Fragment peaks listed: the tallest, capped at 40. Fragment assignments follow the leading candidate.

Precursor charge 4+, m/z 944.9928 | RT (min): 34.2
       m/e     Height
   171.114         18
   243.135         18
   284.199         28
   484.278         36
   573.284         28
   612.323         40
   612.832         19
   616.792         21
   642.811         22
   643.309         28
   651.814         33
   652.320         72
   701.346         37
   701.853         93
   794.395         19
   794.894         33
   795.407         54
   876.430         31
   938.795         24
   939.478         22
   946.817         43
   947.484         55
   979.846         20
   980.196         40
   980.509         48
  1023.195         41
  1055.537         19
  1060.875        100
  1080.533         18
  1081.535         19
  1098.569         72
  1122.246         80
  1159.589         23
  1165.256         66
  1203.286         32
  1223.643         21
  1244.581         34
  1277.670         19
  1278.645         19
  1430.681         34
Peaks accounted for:
* 1223.643 = y10
* 612.323 = y10²⁺
* 946.817 = y26³⁺
* 979.846 = y27³⁺
* 1060.875 = y29³⁺
* 1098.569 = y30³⁺
* 1122.246 = y31³⁺
* 1165.256 = y32³⁺
* 171.114 = b2
* 284.199 = b3
* 484.278 = b5
* 1277.670 = b25²⁺
* 980.196 = b28³⁺
First choice: GLLEAINEVGGSYARPLYGPARPGDIRDSYLSNQK [high]
Precursor error: +3.7 ppm
Protein match: NAD dependent epimerase/dehydratase family (DEACI_2078, A0A8S0X7A8)
Location: 244-278
Protein's organism: Acididesulfobacillus acetoxydans
Precursor neutral mass: 3775.942 Da
Stretches of unproven order: G1-L2, N7-E8, G10-D25, I26-D28, S29-K35

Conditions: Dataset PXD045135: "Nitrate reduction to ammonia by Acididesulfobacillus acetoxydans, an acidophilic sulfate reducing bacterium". Sample organism: Acididesulfobacillus acetoxydans. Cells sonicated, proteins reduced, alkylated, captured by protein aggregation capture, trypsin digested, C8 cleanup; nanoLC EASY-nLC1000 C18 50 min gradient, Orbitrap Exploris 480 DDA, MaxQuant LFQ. Sample conditions: strain: DSM 29876; material: cells; medium: anoxic basal medium with glycerol and yeast extract; time: mid-exponential phase; treatment: nitrate as electron acceptor (20 mM nitrate). Protease used: trypsin. Acquisition details: instrument Orbitrap Exploris 480, fragmentation HCD.